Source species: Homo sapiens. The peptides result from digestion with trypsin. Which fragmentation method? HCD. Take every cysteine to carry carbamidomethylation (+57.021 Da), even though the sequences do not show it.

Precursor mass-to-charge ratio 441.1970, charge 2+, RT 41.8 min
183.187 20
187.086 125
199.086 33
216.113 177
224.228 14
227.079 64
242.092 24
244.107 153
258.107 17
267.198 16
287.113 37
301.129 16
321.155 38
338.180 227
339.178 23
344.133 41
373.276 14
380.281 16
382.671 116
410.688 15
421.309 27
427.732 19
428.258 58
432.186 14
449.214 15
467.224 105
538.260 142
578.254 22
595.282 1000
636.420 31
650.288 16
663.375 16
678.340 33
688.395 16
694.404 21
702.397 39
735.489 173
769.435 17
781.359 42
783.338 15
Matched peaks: 338.180 [y2] | 467.224 [y3] | 538.260 [y4] | 595.282 [y5] | 781.359 [y6] | 287.113 [b2] | 344.133 [b3] | 321.155 [y2-NH3] | 449.214 [y3-H2O] | 578.254 [y5-NH3] | 382.671 [y6-NH3^2+] | 216.113 [internal WG-CO] | 244.107 [internal WG] | 258.107 [internal GAE]
Best hit: (+43.01)-GWGAEYR [0.99]
Modified residues: carbamylation on the N-terminus
Molecular formula: C39H52N12O12
Precursor mass error: -3.8 ppm
Intensity explained: 71%
Precursor neutral mass: 880.379 Da
Order not shown by the fragments: Y6-R7